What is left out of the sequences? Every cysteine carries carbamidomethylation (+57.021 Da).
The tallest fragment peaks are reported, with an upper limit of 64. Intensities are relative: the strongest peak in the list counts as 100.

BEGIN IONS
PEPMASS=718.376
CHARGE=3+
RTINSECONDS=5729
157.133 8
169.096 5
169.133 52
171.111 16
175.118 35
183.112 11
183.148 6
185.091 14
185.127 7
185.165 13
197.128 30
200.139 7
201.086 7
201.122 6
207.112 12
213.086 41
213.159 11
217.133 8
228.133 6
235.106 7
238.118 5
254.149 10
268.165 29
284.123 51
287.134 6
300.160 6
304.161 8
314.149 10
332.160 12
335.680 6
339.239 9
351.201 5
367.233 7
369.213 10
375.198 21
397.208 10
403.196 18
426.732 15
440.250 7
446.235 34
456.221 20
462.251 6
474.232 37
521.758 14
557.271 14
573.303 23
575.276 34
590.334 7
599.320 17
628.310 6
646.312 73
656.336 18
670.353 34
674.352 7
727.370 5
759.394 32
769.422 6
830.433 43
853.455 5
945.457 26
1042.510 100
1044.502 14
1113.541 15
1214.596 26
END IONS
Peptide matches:
1. GLPVPSFAAVTAPDALAEAAER, probability 0.99
PTMs: none
Elemental formula: C96H153N25O31
Monoisotopic mass: 2152.1164 Da
Backbone bonds with an ion: 16 of 21
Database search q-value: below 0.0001
Protein match: N5-carboxyaminoimidazole ribonucleotide synthase (purK, A0A0K2GJ53)
Measured neutral mass: 2152.106 Da
Identified fragments: 157.133 -> int. AL-CO, 169.096 -> int. AP, 169.133 -> int. PV-CO, 171.111 -> b2, 175.118 -> y1, 183.112 -> int. VT-H2O, 185.091 -> int. PS, 185.127 -> int. AL, 197.128 -> int. PV, 201.086 -> int. AE, 201.122 -> int. VT, 207.112 -> int. SF-CO, 213.086 -> int. PD, 235.106 -> int. SF, 268.165 -> b3, 284.123 -> int. APD, 287.134 -> y2-NH3, 304.161 -> y2, 314.149 -> int. PSF-H2O, 332.160 -> int. PSF, 339.239 -> a4, 367.233 -> b4, 369.213 -> int. VTAP, 375.198 -> y3, 397.208 -> int. PDAL, 403.196 -> int. PSFA, 446.235 -> y4, 474.232 -> int. PSFAA, 521.758 -> y10 2+, 557.271 -> y11 2+, 573.303 -> int. PSFAAV, 575.276 -> y5, 599.320 -> int. PVPSFA, 628.310 -> y6-H2O, 646.312 -> y6, 759.394 -> y7, 769.422 -> b8, 830.433 -> y8, 945.457 -> y9, 1042.510 -> y10, 1113.541 -> y11, 1214.596 -> y12

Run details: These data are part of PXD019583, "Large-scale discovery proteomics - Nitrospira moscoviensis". The sample originates from Nitrospira moscoviensis. Experimental condition: run type: fraction series; strain: M-1; genome: NZ_CP011801.1; material: cells; medium: NOB mineral salts medium with nitrite; setting: membrane bioreactor, steady state; extract: soluble protein fraction, high pH reversed-phase fractionated; fraction: high pH fraction 6. Proteins were proteolysed with trypsin. The mass spectrometer was Q Exactive.